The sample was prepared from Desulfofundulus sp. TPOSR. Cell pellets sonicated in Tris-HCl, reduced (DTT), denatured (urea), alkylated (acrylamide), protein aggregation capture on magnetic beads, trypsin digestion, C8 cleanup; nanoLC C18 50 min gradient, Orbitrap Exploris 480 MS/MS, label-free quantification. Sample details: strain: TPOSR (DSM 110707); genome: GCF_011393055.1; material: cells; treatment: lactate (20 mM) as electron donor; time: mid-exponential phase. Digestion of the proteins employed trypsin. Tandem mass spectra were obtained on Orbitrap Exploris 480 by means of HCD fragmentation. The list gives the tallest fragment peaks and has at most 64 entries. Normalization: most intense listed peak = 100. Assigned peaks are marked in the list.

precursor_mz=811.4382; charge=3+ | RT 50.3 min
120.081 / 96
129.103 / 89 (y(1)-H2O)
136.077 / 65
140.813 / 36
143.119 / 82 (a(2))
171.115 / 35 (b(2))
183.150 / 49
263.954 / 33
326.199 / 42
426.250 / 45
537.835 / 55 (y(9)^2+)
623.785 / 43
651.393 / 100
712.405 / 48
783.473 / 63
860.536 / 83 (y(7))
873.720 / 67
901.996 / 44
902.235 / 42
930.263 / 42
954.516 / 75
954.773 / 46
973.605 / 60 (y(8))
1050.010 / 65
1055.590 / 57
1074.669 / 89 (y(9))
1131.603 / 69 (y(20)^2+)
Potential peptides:
1) AVGGEDRQTAMELTIEVLKMLK - 60%
2) other - 40%